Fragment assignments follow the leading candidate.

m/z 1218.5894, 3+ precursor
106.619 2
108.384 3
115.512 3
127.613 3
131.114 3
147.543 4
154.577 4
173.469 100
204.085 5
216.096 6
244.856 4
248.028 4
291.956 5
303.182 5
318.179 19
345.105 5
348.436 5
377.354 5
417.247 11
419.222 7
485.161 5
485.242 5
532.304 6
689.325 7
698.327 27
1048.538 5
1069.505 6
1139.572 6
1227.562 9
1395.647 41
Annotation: y(4) at 419.222 | y(5) at 532.304 | y(11) at 1227.562 | y(13) at 1395.647 | y(13)^2 at 698.327 | b(3) at 318.179 | b(4) at 417.247 | y(13)-H2O^2 at 689.325 | int NT at 216.096 | int NDD at 345.105
Call: GFIVINNDDWELNETLNTGLPAGTYC[Carbamidomethyl]DVISGQK (0.60); or another sequence or form (0.40)
Observed mass: 3652.746 Da

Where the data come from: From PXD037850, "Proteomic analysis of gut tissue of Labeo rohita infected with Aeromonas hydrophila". Source organism: Labeo rohita. The sample: material: intestine tissue; treatment: vehicle (PBS injection); time: 48 hours post infection. Enzyme used for proteolysis: trypsin. Setup: Orbitrap Fusion, HCD.